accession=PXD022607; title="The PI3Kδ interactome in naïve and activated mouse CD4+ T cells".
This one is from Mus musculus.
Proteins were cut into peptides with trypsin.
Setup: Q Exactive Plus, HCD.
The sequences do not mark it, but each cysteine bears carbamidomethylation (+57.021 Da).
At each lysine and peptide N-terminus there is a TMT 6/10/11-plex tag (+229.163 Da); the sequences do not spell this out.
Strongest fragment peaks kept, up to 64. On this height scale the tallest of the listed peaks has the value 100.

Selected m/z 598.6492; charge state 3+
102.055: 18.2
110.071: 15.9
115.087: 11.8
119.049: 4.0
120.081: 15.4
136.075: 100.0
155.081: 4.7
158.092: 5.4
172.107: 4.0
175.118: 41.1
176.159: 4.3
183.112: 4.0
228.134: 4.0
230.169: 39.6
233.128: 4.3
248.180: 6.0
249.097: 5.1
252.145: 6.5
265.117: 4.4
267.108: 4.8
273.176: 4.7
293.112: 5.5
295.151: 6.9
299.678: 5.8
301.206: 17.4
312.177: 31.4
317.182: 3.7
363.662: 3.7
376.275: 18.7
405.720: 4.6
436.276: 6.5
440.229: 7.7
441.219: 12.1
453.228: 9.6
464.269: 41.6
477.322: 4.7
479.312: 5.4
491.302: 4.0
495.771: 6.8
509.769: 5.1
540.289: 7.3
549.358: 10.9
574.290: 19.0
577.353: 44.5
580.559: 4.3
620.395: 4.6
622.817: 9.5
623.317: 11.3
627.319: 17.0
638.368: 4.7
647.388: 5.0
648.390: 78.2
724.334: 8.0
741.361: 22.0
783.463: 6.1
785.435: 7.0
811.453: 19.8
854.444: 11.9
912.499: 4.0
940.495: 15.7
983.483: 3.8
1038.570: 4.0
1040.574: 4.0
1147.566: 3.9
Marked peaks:
m/z 136.08: imm. Y
m/z 648.39: b(4)
m/z 577.35: b(3)
m/z 464.27: b(2)
m/z 175.12: y(1)
m/z 230.17: tag ion
m/z 312.18: y(2)
m/z 741.36: y(6)
m/z 811.45: b(5)
m/z 102.06: imm. E
m/z 301.21: b(1)
m/z 627.32: y(5)
m/z 110.07: imm. H
m/z 940.50: b(6)
m/z 441.22: y(3)
m/z 854.44: y(7)
m/z 549.36: a(3)
m/z 724.33: y(6)-NH3
m/z 540.29: y(4)
m/z 295.15: y(2)-NH3
m/z 436.28: a(2)
m/z 783.46: a(5)
m/z 293.11: internal YE
m/z 158.09: y(1)-NH3
m/z 267.11: internal Q(deam)H
m/z 620.40: a(4)
m/z 265.12: internal YE-CO
m/z 228.13: internal LN
m/z 912.50: a(6)
m/z 983.48: y(8)
Best hit: AYIAYELNSVQ(deam)HR (prob. 99%)
PTMs: deamidation on Q11 | Error: -3.0 ppm | Share of listed intensity explained: 73% | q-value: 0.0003 | Stretches of unproven order: none